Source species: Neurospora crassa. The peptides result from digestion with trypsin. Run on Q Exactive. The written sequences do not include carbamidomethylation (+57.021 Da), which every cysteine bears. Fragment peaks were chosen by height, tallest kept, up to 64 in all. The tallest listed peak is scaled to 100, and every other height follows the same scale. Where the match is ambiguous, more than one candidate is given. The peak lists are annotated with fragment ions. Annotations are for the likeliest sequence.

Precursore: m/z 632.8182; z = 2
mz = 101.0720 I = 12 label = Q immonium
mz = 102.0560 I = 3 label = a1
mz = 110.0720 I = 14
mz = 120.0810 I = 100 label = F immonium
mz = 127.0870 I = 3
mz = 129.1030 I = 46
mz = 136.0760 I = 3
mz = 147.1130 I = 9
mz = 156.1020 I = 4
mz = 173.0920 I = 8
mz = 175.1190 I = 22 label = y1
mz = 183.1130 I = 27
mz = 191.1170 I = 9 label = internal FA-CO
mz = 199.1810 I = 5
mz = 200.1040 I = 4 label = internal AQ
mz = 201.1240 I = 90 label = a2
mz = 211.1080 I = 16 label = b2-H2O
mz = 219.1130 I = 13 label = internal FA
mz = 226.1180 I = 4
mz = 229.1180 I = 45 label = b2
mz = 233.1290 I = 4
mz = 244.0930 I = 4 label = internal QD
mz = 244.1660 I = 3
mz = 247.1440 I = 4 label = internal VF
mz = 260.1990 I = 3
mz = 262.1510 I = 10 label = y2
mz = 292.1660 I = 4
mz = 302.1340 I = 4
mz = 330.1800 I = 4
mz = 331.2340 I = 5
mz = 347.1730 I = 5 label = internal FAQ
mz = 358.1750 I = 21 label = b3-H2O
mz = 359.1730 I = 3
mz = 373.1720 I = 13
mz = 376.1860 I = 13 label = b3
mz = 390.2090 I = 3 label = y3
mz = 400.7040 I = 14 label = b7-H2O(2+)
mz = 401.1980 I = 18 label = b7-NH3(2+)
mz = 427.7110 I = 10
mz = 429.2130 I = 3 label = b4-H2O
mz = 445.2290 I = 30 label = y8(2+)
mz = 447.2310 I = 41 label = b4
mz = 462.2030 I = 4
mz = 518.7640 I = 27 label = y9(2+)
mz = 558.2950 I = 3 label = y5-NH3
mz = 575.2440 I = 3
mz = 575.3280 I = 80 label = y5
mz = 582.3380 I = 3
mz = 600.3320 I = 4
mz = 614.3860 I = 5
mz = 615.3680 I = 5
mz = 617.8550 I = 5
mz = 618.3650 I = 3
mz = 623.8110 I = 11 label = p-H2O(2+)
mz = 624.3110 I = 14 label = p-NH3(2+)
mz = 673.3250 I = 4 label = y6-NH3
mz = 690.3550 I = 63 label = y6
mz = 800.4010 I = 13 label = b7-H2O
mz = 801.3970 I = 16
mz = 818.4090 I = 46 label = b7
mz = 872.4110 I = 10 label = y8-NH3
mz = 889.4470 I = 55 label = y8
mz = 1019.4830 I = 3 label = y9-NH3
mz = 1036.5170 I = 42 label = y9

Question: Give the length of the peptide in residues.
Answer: 11 amino acid residues.

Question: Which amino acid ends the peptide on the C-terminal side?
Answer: It is arginine (R).

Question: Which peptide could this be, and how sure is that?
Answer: EVFAQDKGQSR
Estimated confidence: firm

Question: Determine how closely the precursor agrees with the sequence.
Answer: From the calculated m/z, 632.8177, an error of +0.9 ppm follows.